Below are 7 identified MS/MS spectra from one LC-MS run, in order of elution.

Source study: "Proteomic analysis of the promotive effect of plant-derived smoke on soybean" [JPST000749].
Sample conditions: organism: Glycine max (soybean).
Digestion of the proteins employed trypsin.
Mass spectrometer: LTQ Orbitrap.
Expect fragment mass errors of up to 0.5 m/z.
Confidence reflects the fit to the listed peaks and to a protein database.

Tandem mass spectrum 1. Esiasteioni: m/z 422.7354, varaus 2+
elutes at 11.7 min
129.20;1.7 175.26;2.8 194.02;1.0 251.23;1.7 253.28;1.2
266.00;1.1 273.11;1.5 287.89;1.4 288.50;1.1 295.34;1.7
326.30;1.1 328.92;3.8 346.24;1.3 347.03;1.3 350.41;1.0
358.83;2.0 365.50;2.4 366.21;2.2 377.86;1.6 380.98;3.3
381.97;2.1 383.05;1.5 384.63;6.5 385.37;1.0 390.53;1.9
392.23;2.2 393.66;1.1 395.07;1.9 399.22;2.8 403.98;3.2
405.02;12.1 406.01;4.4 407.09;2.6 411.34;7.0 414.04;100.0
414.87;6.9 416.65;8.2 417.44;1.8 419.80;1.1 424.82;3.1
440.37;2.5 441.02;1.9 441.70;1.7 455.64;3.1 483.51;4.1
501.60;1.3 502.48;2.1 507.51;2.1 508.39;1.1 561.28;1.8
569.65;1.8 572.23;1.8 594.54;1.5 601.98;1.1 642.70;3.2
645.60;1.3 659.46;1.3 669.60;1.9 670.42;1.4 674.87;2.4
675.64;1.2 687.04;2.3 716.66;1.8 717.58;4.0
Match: QGSAAAALR
Chance of being right: 0.99
Backbone bonds with an ion: 2 of 8 | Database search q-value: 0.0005
Fragment annotation: y_1 at 175.26, y_8²⁺ at 358.83, precursor-H2O²⁺ at 414.04

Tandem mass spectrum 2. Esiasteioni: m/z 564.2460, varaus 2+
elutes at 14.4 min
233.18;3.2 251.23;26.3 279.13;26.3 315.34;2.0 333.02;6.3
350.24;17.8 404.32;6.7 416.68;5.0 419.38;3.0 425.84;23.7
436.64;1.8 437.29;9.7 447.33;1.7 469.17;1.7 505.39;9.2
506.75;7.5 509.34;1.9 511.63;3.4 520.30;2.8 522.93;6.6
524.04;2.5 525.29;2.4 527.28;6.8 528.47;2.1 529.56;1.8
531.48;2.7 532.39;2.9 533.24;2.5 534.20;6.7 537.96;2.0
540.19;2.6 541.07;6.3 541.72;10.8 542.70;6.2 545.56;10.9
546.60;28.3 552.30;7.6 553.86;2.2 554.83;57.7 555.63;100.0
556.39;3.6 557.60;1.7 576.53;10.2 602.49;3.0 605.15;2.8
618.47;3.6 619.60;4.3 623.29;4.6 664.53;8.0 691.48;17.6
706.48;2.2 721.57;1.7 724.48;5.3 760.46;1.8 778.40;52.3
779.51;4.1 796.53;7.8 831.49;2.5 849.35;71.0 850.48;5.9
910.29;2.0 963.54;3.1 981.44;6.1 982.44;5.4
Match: DYASDATDAAK
Chance of being right: 0.99
Backbone bonds with an ion: 7 of 10 | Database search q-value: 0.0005
Fragment annotation: a_2 at 251.23, b_2 at 279.13, b_3 at 350.24, y_4 at 404.32, b_4-H2O at 419.38, b_4 at 437.29, y_5 at 505.39, b_5-H2O at 534.20, b_5 at 552.30, precursor-H2O²⁺ at 555.63, y_6 at 576.53, b_6 at 623.29, y_7 at 691.48, b_7 at 724.48, y_8-H2O at 760.46, y_8 at 778.40, y_8 M+1 at 779.51, y_9-H2O at 831.49, y_9 at 849.35, y_9 M+1 at 850.48, b_10-H2O at 963.54, b_10 at 981.44

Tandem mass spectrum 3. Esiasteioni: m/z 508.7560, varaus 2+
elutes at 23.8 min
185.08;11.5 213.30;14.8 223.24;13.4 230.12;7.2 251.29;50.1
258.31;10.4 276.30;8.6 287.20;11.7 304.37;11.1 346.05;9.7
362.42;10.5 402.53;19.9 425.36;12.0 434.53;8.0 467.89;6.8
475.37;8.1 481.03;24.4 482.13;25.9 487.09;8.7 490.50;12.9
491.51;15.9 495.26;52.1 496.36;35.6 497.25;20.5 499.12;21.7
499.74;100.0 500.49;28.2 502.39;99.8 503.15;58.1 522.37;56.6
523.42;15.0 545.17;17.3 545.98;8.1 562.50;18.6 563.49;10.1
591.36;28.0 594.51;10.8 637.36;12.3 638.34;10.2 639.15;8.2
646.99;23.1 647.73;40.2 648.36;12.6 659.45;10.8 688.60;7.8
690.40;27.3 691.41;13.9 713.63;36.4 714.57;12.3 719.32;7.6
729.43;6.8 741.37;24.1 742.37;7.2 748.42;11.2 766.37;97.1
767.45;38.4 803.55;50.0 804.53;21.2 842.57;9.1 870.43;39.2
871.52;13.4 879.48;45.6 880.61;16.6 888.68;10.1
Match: HLEDVFEK
Chance of being right: 0.99
Backbone bonds with an ion: 6 of 7 | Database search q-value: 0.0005
Fragment annotation: a_2 at 223.24, b_2 at 251.29, y_2 at 276.30, b_4 at 495.26, precursor-H2O²⁺ at 499.74, y_4 at 522.37, y_4 M+1 at 523.42, y_5 at 637.36, b_6 at 741.37, b_6 M+1 at 742.37, y_6-H2O at 748.42, y_6 at 766.37, y_6 M+1 at 767.45, b_7 at 870.43, b_7 M+1 at 871.52, y_7 at 879.48, y_7 M+1 at 880.61

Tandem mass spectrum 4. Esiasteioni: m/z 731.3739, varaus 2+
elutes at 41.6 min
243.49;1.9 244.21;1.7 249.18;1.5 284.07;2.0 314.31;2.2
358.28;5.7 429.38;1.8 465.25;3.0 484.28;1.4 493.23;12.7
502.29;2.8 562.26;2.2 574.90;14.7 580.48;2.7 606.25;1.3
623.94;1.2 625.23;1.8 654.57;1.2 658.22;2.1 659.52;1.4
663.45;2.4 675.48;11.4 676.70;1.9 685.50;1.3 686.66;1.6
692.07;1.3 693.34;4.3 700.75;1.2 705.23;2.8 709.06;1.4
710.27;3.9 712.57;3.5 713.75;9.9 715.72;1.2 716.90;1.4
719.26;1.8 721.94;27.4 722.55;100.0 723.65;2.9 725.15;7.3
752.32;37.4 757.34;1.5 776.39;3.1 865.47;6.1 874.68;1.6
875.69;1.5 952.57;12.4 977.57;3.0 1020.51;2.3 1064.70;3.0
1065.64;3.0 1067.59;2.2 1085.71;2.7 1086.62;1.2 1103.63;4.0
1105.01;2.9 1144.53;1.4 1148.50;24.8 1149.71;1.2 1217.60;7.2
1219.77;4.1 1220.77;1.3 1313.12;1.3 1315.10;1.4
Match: QNAPVSLPMETFK
Chance of being right: 0.99
Backbone bonds with an ion: 6 of 12 | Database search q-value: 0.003
Fragment annotation: b_3 at 314.31, b_5-NH3 at 493.23, y_10²⁺ at 574.90, b_7-NH3 at 693.34, b_7 at 710.27, precursor-H2O²⁺ at 722.55, y_6 at 752.32, y_7 at 865.47, y_8 at 952.57, b_10 at 1067.59, y_10 at 1148.50, y_11 at 1219.77, y_11 M+1 at 1220.77

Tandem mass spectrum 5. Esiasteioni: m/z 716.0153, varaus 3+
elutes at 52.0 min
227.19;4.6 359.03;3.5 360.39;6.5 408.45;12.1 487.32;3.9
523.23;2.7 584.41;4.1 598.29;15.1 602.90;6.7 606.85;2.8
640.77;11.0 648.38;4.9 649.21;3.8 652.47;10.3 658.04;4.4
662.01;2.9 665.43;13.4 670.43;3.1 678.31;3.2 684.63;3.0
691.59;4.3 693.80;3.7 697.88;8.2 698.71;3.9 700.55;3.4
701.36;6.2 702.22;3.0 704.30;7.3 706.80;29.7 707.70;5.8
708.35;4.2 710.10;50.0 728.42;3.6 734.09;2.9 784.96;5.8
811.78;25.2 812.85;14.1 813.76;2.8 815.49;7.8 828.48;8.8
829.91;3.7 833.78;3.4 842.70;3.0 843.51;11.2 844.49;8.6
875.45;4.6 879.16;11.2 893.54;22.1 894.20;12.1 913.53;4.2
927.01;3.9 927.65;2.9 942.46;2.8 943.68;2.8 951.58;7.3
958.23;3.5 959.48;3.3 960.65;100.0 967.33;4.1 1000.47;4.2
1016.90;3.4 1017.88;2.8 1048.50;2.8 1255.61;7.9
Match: ILYTSLC(+57.02)HTDVYFWEAK
Chance of being right: 0.99
Backbone bonds with an ion: 11 of 16 | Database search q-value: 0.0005
Fragment annotation: b_2 at 227.19, b_10²⁺ at 602.90, y_15³⁺ at 640.77, y_10²⁺ at 648.38, b_11²⁺ at 652.47, b_6 at 691.59, precursor-H2O³⁺ at 710.10, y_11²⁺ at 728.42, b_12²⁺ at 734.09, y_12²⁺ at 784.96, y_13²⁺ at 828.48, y_6 at 843.51, y_14²⁺ at 879.16, y_7 at 942.46, y_15²⁺ at 960.65, b_16²⁺ at 1000.47, y_16²⁺ at 1016.90

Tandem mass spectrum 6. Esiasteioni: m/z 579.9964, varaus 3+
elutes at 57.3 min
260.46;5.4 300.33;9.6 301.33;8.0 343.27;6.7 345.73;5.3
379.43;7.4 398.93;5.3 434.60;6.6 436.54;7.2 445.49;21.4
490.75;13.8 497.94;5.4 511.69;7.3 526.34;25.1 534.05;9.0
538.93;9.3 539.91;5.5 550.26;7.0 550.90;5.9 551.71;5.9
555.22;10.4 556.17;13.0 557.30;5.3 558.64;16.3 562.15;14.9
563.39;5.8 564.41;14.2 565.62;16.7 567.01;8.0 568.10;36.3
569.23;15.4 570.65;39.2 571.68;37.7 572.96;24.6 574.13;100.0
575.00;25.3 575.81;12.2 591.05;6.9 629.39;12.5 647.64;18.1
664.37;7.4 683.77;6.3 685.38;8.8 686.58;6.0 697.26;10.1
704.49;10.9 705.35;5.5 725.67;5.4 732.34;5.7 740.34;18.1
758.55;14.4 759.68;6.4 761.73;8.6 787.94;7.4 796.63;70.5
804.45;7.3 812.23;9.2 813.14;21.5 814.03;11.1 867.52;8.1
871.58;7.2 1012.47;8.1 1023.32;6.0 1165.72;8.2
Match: AAKPEIDAAIEALNALK
Chance of being right: 0.99
Backbone bonds with an ion: 8 of 16 | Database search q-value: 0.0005
Fragment annotation: y_2 at 260.46, b_8²⁺ at 398.93, b_9²⁺ at 434.60, y_8²⁺ at 436.54, y_4 at 445.49, b_10²⁺ at 490.75, y_5 at 558.64, precursor-H2O³⁺ at 574.13, b_12²⁺ at 591.05, y_6 at 629.39, b_13²⁺ at 647.64, b_14²⁺ at 704.49, b_15²⁺ at 740.34, y_7 at 758.55, y_7 M+1 at 759.68, b_8 or b_16²⁺ at 796.63, b_9 at 867.52, y_8 at 871.58

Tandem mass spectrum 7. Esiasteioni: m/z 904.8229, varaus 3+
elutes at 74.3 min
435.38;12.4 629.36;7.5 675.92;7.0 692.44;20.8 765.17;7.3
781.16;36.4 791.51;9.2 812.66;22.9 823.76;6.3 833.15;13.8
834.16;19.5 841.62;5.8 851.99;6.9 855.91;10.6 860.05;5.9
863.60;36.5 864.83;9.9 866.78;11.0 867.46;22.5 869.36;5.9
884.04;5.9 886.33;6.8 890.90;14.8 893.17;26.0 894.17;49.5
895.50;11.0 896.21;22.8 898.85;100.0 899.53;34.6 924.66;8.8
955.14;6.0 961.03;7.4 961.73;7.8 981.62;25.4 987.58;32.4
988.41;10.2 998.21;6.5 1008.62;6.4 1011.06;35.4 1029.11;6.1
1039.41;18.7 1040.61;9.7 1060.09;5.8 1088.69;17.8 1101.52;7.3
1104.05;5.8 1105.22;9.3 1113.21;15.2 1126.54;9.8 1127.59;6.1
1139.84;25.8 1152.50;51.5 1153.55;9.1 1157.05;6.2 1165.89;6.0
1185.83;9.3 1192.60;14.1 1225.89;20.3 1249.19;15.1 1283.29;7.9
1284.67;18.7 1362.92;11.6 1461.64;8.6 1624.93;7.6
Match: LLIDNVEELLPIVYTPVVGEAC(+57.02)QK
Chance of being right: 0.90
Backbone bonds with an ion: 8 of 23 | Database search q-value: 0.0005
Fragment annotation: y_3 at 435.38, y_12²⁺ at 675.92, y_6 at 692.44, y_14²⁺ at 781.16, y_7 at 791.51, b_15²⁺ at 863.60, y_16²⁺ at 894.17, precursor-H2O³⁺ at 898.85, b_17²⁺ at 961.73, y_9 at 987.58, y_9 M+1 at 988.41, b_18²⁺ at 1011.06, y_10 at 1088.69, b_21²⁺ at 1139.84, b_10 at 1152.50, b_10 M+1 at 1153.55, b_12 at 1362.92, b_14 at 1624.93